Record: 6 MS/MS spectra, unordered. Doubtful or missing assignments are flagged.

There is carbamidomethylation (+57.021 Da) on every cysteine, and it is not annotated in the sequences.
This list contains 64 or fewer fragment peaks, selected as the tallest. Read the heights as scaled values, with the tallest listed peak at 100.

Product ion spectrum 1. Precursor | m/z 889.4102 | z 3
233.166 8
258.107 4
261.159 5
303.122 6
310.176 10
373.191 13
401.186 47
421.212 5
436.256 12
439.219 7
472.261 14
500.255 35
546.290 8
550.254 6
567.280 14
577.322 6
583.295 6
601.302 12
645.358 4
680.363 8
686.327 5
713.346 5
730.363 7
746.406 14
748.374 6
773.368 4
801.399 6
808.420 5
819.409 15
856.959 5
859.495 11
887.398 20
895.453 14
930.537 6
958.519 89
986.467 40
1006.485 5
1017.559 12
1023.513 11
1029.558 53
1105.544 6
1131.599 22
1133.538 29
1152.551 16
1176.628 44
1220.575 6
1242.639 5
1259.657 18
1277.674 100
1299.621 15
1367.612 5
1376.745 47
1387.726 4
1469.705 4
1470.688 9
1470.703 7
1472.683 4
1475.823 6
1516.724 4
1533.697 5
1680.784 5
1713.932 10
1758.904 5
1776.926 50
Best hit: RAAGGEGSSNVFSM[Oxidation]FEQSQIQEYK (0.99)
Fragment annotation:
310.176	y2
439.219	y3
567.280	y4
680.363	y5
808.420	y6
895.453	y7
1023.513	y8
1152.551	y9
1299.621	y10
1533.697	y12
1680.784	y13
686.327	b8
773.368	b9
887.398	b10
986.467	b11
1133.538	b12
1220.575	b13
1367.612	b14
421.212	y3-H2O
550.254	y4-NH3
1006.485	y8-NH3
1105.544	a12

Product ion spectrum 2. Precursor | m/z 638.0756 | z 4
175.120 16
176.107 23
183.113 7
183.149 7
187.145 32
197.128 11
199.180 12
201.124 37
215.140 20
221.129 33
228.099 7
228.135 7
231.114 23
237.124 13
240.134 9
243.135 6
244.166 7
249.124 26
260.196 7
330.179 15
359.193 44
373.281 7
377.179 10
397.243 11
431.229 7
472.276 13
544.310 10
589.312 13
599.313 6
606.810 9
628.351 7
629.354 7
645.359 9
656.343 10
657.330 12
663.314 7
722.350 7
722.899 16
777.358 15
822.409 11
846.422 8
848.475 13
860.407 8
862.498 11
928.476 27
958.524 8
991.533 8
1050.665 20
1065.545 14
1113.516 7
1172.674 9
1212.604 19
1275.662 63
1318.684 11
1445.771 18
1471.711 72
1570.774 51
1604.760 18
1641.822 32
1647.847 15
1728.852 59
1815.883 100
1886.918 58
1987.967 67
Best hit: FTVTLTASSAVCVFHGAQQGKPDK (0.99)
Fragment annotation:
359.193	y3
544.310	y5
1065.545	y10
1212.604	y11
606.810	y11²⁺
656.343	y12²⁺
1471.711	y13
1570.774	y14
1641.822	y15
1728.852	y16
1815.883	y17
1886.918	y18
1987.967	y19
249.124	b2
231.114	b2-H2O
330.179	b3-H2O
431.229	b4-H2O
645.359	b6-H2O
221.129	a2
183.113	internal TV-H2O
187.145	internal TL-CO
197.128	internal TL-H2O
201.124	internal TV
215.140	internal TL

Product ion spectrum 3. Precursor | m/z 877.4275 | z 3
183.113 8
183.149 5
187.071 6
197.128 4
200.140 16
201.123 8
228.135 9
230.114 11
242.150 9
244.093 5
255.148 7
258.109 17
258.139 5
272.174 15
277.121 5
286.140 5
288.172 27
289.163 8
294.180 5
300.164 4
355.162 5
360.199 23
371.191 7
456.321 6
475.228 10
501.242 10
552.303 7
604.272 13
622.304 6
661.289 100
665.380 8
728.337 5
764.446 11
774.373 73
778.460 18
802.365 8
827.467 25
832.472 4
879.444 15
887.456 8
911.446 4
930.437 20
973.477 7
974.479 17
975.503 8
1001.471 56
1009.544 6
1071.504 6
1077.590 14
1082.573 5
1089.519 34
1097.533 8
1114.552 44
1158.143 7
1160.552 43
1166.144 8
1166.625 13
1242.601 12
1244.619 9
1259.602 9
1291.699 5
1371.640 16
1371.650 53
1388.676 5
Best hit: YPGGEANLGAALQEVADSLLGEDAGGR (0.99)
Fragment annotation:
289.163	y3
360.199	y4
475.228	y5
604.272	y6
661.289	y7
774.373	y8
887.456	y9
974.479	y10
1089.519	y11
1160.552	y12
1259.602	y13
1388.676	y14
802.365	b8
930.437	b10
1001.471	b11
1114.552	b12
1242.601	b13
1371.650	b14
1071.504	y11-H2O
1371.640	y14-NH3
1097.533	b12-NH3
973.477	a11
183.113	internal SL-H2O
187.071	internal GE
200.140	internal NL-CO
201.123	internal SL
228.135	internal NL
230.114	internal QE-CO
242.150	internal LQ
244.093	internal GGE
258.109	internal QE
286.140	internal VAD
371.191	internal LQE

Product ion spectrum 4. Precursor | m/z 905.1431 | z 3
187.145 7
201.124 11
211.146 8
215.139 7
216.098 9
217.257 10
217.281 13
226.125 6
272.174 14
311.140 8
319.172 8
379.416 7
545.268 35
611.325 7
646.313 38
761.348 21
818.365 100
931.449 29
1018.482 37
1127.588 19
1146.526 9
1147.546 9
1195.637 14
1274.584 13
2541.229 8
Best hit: WIQTLQQTLTLIQQSLGDTPESGR (0.90)
Fragment annotation:
319.172	y3
545.268	y5
646.313	y6
761.348	y7
818.365	y8
931.449	y9
1018.482	y10
1146.526	y11
1274.584	y12
216.098	y4-NH3²⁺
1195.637	b10-H2O
272.174	a2
187.145	internal TL-CO
201.124	internal SL
215.139	internal TL

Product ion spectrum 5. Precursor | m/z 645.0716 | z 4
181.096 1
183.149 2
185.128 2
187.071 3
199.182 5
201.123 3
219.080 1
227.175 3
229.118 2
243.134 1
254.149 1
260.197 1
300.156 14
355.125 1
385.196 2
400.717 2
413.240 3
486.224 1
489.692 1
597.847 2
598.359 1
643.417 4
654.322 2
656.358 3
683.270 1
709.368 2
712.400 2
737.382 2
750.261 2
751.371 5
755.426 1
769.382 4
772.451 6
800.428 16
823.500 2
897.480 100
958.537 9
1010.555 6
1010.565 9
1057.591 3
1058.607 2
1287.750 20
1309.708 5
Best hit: none found

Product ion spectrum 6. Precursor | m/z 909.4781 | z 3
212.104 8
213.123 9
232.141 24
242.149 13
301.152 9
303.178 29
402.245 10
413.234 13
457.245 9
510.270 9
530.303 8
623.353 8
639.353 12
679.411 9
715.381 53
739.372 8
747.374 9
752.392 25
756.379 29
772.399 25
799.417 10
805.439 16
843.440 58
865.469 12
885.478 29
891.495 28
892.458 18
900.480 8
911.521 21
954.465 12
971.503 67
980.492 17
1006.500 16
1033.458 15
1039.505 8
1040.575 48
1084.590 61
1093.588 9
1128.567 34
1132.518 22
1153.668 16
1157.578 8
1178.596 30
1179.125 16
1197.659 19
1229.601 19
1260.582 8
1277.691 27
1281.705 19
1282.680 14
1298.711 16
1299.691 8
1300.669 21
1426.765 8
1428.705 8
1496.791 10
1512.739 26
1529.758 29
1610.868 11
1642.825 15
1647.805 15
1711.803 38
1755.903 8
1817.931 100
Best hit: RGVGSISDIGGETAQTLIQQGQQVAGR (0.99)
Fragment annotation:
232.141	y2
303.178	y3
402.245	y4
530.303	y5
715.381	y7
843.440	y8
971.503	y9
1084.590	y10
1197.659	y11
1298.711	y12
1426.765	y13
1179.125	y23²⁺
457.245	b5
772.399	b8
885.478	b9
1128.567	b12
1229.601	b13
1300.669	b14
1428.705	b15
1529.758	b16
1642.825	b17
1755.903	b18
954.465	y9-NH3
1281.705	y12-NH3
639.353	b7-H2O
1512.739	b16-NH3
756.379	b16-H2O²⁺
242.149	internal IQ
301.152	internal TAQ

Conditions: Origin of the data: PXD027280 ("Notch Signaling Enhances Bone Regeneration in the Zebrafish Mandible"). The sample was sourced from Danio rerio. The protease used was trypsin. Source instrument: Q Exactive HF. Note that fragments of known charge are reported as if singly charged.